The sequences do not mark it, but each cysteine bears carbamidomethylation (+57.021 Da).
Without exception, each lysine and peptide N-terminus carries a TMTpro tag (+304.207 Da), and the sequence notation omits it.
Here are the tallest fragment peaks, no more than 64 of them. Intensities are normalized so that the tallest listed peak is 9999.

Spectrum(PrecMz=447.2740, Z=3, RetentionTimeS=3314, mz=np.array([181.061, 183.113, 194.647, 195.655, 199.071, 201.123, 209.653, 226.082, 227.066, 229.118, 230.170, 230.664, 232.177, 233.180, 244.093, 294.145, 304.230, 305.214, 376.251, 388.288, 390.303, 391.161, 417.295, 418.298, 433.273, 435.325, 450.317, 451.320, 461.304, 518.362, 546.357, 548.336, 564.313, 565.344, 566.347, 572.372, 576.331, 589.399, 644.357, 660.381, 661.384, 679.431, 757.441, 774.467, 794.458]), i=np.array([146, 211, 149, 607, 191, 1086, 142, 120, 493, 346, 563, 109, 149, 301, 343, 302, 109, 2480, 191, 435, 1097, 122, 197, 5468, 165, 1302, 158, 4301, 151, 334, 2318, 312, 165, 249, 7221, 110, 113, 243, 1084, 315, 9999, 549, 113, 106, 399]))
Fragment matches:
201.12	internal LD-CO
226.08	internal EGG-H2O
229.12	internal LD
244.09	internal EGG
305.21	intact tag
390.30	a1
418.30	b1
451.32	y1
548.34	y2-H2O
566.35	y2
661.38	b4
679.43	y3
774.47	b5
Top hit: LEGGLDK
Confidence in the match: 80%
Precursor neutral mass: 1338.800 Da

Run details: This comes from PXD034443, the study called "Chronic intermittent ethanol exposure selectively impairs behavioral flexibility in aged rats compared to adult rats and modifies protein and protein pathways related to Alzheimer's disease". The origin of the sample is Rattus norvegicus. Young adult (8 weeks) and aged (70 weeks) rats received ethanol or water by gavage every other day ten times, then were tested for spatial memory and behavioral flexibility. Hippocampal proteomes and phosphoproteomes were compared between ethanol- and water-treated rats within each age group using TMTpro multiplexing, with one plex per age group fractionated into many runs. The sample: material: hippocampus; time: aged (70 weeks old at start); tmt mix: ethanol gavage and water gavage rats; fraction: 2. The digestion used trypsin. Instrument: Q Exactive HF.